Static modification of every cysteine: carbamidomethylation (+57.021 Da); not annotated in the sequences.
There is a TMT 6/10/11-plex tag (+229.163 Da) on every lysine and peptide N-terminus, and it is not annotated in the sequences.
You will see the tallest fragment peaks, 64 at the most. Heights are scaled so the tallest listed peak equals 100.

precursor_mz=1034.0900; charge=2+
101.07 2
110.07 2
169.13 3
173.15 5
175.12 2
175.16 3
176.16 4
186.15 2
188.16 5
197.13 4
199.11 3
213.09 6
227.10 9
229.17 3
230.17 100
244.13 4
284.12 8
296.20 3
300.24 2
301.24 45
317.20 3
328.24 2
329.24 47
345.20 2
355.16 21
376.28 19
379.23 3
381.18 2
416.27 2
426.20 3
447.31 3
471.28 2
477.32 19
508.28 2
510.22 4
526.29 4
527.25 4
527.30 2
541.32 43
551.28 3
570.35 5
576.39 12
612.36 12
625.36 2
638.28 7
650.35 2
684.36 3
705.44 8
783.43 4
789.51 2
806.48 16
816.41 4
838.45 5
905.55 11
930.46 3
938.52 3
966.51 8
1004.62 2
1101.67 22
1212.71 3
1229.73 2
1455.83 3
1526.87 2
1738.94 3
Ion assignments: 376.28 is y1, 477.32 is y2, 576.39 is y3, 705.44 is y4, 806.48 is y5, 905.55 is y6, 1004.62 is y7, 1101.67 is y8, 1229.73 is y9, 1455.83 is y11, 1526.87 is y12, 1738.94 is y14, 329.24 is b1, 541.32 is b3, 612.36 is b4, 838.45 is b6, 966.51 is b7, 1212.71 is y9-NH3, 301.24 is a1, 938.52 is a7, 169.13 is int(PV-CO), 197.13 is int(PV), 199.11 is int(PE-CO), 213.09 is int(PD), 227.10 is int(PE), 284.12 is int(PDA), 296.20 is int(PVV), 355.16 is int(PEQ), 381.18 is int(PDAP), 426.20 is int(APEQ), 510.22 is int(PDAPE), 526.29 is int(PVVTE), 551.28 is int(PEQPV), 625.36 is int(PVVTEV), 638.28 is int(PDAPEQ), 650.35 is int(PEQPVV), 101.07 is imm Q, 230.17 is tag ion
Peptide call: VPDAPEQPVVTEVTK
Assignment confidence: 99%
Modified residues: only the fixed ones | Theoretical neutral mass: 2066.1665 Da | Intensity explained: 85% | Backbone bonds with an ion: 12 of 14 | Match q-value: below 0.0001 | Protein match: Titin (Ttn, A2ASS6) | Observed mass: 2066.165 Da | Residues the ladder does not order: P2-D3, P5-E6

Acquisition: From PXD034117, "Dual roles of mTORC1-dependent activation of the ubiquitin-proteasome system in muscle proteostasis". Sample from Mus musculus. Sample details: material: skeletal muscle. Protease used: trypsin. Instrument | Q Exactive HF.